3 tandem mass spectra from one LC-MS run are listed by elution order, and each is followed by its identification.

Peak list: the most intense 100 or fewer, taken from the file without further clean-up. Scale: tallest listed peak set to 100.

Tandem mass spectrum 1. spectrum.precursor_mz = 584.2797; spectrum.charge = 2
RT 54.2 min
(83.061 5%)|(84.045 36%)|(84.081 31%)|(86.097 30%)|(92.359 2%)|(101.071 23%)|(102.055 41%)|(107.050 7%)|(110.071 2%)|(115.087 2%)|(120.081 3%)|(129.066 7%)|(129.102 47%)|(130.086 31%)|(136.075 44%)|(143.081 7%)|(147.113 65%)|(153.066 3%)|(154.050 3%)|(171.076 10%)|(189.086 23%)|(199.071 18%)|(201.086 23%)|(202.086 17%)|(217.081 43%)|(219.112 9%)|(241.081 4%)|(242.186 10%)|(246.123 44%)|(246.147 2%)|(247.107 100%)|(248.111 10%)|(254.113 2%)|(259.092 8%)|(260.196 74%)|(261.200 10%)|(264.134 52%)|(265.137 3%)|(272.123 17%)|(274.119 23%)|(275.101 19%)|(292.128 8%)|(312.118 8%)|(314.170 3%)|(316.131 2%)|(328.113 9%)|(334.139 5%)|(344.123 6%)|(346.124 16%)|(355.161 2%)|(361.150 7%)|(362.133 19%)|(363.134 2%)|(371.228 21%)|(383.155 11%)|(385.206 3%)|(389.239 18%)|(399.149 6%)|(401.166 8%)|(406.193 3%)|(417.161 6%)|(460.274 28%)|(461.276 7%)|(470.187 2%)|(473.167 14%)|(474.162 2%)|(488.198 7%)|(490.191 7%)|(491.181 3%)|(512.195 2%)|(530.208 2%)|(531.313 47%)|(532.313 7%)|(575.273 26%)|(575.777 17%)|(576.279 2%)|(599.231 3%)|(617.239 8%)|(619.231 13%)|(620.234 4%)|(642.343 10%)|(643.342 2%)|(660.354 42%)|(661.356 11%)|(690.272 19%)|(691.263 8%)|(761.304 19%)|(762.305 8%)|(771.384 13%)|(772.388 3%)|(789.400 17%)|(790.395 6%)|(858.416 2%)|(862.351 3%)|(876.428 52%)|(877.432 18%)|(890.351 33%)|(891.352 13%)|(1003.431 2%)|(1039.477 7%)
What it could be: {"QYSEEAAELK": "firm, 99%"}
Molecular formula: C50H78N12O20 | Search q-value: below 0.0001
Matched peaks: 84.045 = immonium E-H2O; 84.081 = immonium K-NH3; 86.097 = immonium L/I; 101.071 = a1; 102.055 = immonium E; 115.087 = int. AA-CO; 129.102 = y1-H2O; 130.086 = y1-NH3; 136.075 = immonium Y; 143.081 = int. AA; 147.113 = y1; 189.086 = int. SE-CO; 199.071 = int. SE-H2O; 201.086 = int. EA; 217.081 = int. SE; 241.081 = int. EE-H2O; 242.186 = y2-H2O; 254.113 = int. EAA-H2O; 259.092 = int. EE; 260.196 = y2; 261.200 = y2 M+1; 264.134 = a2; 265.137 = a2 M+1; 272.123 = int. EAA; 274.119 = b2-H2O; 275.101 = b2-NH3; 292.128 = b2; 314.170 = int. AEL; 328.113 = int. SEE-H2O; 346.124 = int. SEE; 361.150 = b3-H2O; 362.133 = b3-NH3; 363.134 = b3-NH3 M+1; 371.228 = y3-H2O; 385.206 = int. AAEL; 389.239 = y3; 401.166 = int. EEAA; 417.161 = int. SEEA; 460.274 = y4; 461.276 = y4 M+1; 490.191 = b4-H2O; 491.181 = b4-NH3; 531.313 = y5; 532.313 = y5 M+1; 575.273 = parent-H2O++; 575.777 = parent-H2O++ M+1; 576.279 = parent-H2O++ M+2; 619.231 = b5-H2O; 620.234 = b5-H2O M+1; 642.343 = y6-H2O; 643.342 = y6-H2O M+1; 660.354 = y6; 661.356 = y6 M+1; 690.272 = b6-H2O; 761.304 = b7-H2O; 762.305 = b7-H2O M+1; 771.384 = y7-H2O; 772.388 = y7-H2O M+1; 789.400 = y7; 858.416 = y8-H2O; 876.428 = y8; 877.432 = y8 M+1; 890.351 = b8-H2O; 891.352 = b8-H2O M+1; 1003.431 = b9-H2O

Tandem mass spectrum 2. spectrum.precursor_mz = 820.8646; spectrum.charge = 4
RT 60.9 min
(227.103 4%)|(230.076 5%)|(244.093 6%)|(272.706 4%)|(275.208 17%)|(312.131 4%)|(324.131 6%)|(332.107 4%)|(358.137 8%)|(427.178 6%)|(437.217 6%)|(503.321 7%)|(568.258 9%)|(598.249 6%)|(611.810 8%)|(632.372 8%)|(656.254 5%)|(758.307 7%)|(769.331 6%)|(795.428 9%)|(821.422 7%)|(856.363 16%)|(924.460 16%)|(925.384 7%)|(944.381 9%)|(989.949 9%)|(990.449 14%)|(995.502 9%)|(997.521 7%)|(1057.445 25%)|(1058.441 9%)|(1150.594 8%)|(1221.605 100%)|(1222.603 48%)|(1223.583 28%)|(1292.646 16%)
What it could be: {"IGEHMSGGSSGGSSAGGSQGGDQAPEAEYEEVKK": "good, 90%"}
Molecular formula: C132H206N40O56S | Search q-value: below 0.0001
Matched peaks: 227.103 = int. PE; 244.093 = int. DQ; 275.208 = y2; 324.131 = int. GEH; 358.137 = int. QGGD; 437.217 = b4; 503.321 = y4; 568.258 = b5; 632.372 = y5; 769.331 = b8; 795.428 = y6; 856.363 = b9; 924.460 = y7; 925.384 = b10-H2O; 989.949 = y19++; 990.449 = y19++ M+1; 995.502 = y8; 1057.445 = b12; 1058.441 = b12 M+1; 1221.605 = y10; 1222.603 = y10 M+1; 1292.646 = y11

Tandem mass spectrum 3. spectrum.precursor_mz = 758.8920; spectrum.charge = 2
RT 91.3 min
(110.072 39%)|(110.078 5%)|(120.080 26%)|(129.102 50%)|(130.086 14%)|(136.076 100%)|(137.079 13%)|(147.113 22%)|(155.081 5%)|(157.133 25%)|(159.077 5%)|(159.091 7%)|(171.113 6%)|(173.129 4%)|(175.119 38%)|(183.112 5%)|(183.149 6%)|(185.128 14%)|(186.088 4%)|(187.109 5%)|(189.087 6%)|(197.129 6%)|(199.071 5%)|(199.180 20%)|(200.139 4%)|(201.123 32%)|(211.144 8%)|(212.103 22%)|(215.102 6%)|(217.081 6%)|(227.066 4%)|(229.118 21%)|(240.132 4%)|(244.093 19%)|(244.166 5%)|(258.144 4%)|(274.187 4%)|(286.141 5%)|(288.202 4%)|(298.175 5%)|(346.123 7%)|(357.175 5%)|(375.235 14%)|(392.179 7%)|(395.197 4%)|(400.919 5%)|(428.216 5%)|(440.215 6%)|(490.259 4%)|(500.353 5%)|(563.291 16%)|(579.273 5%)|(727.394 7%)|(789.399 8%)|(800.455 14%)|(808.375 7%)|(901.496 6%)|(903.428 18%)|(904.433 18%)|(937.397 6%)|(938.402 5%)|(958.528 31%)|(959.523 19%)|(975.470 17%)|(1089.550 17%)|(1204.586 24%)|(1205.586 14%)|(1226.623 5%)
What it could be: {"ALQDMGTGQDLLVR": "firm, 99%"}
Molecular formula: C63H109N19O22S | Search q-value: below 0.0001
Matched peaks: 157.133 = a2; 175.119 = y1; 185.128 = b2; 274.187 = y2; 357.175 = int. LQD; 428.216 = b4; 500.353 = y4; 800.455 = y7; 901.496 = y8; 958.528 = y9; 959.523 = y9 M+1; 1089.550 = y10; 1204.586 = y11; 1205.586 = y11 M+1

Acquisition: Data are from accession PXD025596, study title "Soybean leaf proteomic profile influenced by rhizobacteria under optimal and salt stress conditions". Material from Glycine max was analysed. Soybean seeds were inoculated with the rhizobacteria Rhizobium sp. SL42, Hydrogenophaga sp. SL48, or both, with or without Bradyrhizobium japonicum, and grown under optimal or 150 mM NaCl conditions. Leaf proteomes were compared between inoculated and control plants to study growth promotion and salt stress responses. Sample conditions: material: leaf; setting: growth chamber, vermiculite; time: 28 days after planting. Enzyme used for proteolysis: trypsin. MS instrument: Q Exactive HF.